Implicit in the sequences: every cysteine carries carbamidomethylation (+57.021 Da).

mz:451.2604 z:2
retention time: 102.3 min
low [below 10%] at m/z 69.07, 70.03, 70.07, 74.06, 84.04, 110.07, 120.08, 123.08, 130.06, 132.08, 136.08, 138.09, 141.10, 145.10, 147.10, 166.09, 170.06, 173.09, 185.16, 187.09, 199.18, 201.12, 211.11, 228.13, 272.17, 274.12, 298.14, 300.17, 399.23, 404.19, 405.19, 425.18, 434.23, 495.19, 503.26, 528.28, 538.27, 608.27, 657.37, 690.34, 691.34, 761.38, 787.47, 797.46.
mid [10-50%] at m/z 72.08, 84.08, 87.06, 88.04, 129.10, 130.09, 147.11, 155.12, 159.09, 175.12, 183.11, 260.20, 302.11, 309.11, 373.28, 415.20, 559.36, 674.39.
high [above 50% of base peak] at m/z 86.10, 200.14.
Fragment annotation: imm(K-NH3) = 84.08, imm(L/I) = 86.10, a1 = 87.06, imm(D) = 88.04, y1-H2O = 129.10, y1-NH3 = 130.09, y1 = 147.11, imm(W) = 159.09, a2 = 200.14, b2-NH3 = 211.11, b2 = 228.13, y2 = 260.20, internal WL-CO = 272.17, internal DW-CO = 274.12, internal WL = 300.17, internal DW = 302.11, y3 = 373.28, internal LDW = 415.20, internal LDWL = 528.28, y4 = 559.36, y5-NH3 = 657.37, y5 = 674.39, y6 = 787.47
Proposed sequence: NLDWLIK
Confidence: 99%
PTMs: none; Chemical formula: C43H68N10O11; Cleavages seen: 6 of 6; From protein: Guanylate cyclase (MEDL_20073, A0A8S3RGD5); Precursor neutral mass: 900.506 Da; Order not fixed by the main ion series: none

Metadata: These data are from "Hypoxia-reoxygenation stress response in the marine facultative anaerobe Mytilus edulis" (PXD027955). The analysed material came from Mytilus edulis. Sample conditions: material: digestive gland mitochondria; extract: phosphoprotein enrichment; treatment: normoxic control. Proteolytic enzyme: trypsin. Measured on Q Exactive.